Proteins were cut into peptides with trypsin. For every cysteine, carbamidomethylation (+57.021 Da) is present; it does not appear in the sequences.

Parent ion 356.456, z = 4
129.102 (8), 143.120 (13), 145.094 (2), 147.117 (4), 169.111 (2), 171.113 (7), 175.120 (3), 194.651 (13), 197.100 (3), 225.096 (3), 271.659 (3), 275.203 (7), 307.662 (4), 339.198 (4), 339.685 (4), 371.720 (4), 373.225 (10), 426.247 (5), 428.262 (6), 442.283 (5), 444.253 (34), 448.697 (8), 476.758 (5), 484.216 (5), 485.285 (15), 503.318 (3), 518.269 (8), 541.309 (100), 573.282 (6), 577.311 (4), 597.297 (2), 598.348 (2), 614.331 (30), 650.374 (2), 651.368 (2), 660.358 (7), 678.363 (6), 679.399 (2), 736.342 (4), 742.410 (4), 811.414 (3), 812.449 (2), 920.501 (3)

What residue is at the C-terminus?
Lysine, K.

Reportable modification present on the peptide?
None to report.

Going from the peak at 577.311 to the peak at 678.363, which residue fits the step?
A difference of 101.052 is observed; it matches threonine (T), residue mass 101.048.

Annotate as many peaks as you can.
y1-H2O = 129.102; y3(2+) = 194.651; a2 = 197.100; b2 = 225.096; y2 = 275.203; b6(2+) = 339.685; y6(2+) = 373.225; y4 = 503.318; b9(2+) = 518.269; b5 = 577.311; a6 = 650.374; b6-H2O = 660.358; b6 = 678.363; b8 = 920.501

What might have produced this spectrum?
SHRPVTLEDLKK
Match probability: 0.99

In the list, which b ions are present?
b2, b5, b6, b8 and b9.

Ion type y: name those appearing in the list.
y2, y3, y4 and y6.

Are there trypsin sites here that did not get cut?
The enzyme failed to cut after K11, giving a count of 1.

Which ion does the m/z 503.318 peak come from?
Peak m/z 503.318 -> y4: the last 4 residues (DLKK), charge 1+.